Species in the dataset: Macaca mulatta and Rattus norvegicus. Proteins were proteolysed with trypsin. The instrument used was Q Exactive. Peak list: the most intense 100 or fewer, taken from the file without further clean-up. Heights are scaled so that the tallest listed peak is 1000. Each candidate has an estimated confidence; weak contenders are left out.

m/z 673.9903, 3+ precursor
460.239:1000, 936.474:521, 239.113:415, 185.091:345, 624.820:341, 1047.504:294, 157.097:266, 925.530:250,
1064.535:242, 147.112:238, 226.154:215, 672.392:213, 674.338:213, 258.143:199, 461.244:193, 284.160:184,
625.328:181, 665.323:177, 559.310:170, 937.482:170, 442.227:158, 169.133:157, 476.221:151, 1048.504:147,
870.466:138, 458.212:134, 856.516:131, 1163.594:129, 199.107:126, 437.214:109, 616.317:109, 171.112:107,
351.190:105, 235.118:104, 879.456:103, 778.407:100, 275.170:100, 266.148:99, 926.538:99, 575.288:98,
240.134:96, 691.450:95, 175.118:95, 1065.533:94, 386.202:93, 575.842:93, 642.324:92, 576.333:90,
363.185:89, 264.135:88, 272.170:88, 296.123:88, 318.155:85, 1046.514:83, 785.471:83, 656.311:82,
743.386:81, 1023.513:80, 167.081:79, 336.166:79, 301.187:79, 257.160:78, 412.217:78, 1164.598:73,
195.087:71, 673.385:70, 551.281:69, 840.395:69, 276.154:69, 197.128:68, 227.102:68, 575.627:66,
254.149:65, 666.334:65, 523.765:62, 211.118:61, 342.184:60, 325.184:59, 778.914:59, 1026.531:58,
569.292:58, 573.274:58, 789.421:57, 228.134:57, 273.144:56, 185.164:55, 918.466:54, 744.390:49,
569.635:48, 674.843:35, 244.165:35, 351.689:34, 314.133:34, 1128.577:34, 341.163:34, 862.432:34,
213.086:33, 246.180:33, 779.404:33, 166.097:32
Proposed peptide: TPHTPGT[Phospho]PKS[Phospho]AILVPSEK [0.98]
Modifications: phosphorylation on T7 and phosphorylation on S10
Elemental formula: C83H140N22O32P2
Calculated mass: 2018.9479 Da
Precursor mass error: +0.6 ppm
Precursor neutral mass: 2018.949 Da
Order not shown by the fragments: T1-P2, P5-K9
Marked peaks:
147.112: y1 +K
276.154: y2 +E
363.185: y3 +S
460.239: y4 +P
559.310: y5 +V
785.471: y7 +IL
856.516: y8 +A
1023.513: y9 +S[Phospho]
199.107: b2 +TP
336.166: b3 +H
437.214: b4 +T
258.143: y2-H2O
442.227: y4-H2O
925.530: y9-H3PO4
575.842: y11-H3PO4++
616.317: y11-NH3++
743.386: y14-H3PO4++
862.432: y16-H3PO4++
318.155: b3-H2O
573.274: b6-H2O
171.112: a2
266.148: internal VPS-H2O
284.160: internal VPS
296.123: internal PSE-H2O
314.133: internal PSE
461.244: y4 iso1
926.538: y9-H3PO4 iso1